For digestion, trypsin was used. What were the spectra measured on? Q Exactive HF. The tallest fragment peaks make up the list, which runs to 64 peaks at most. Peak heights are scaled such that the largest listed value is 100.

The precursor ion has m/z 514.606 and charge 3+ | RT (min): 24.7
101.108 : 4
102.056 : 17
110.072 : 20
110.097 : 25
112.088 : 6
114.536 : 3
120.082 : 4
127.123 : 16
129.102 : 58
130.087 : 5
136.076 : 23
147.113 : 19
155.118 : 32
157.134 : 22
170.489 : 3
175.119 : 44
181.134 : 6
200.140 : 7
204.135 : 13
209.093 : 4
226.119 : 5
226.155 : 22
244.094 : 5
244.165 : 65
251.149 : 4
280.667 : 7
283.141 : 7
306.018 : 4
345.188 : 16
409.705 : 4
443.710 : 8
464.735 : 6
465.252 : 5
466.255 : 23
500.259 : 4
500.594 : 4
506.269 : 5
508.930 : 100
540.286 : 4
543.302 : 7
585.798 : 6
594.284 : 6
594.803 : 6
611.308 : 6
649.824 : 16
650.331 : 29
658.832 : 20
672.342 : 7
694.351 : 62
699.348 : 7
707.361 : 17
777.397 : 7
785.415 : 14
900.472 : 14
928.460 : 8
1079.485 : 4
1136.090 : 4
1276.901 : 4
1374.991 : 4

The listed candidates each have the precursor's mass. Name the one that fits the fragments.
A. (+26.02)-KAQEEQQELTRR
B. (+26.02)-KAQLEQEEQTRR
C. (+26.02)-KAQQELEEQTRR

C
b and y ion matches: 6 for A, 9 for B and 11 for C.

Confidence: 85%
Peak assignments:
101.108 → K immonium
102.056 → E immonium
112.088 → R-NH3 immonium
127.123 → a1
155.118 → b1
175.119 → y1
226.155 → b2
280.667 → y4²⁺
345.188 → y5²⁺
409.705 → y6²⁺
465.252 → b4-NH3
466.255 → y7²⁺
508.930 → precursor-NH3³⁺
543.302 → y4-NH3
585.798 → y9-H2O²⁺
594.284 → b5-NH3
594.803 → y9²⁺
611.308 → b5
649.824 → y10-H2O²⁺
658.832 → y10²⁺
672.342 → y5-NH3
694.351 → y11²⁺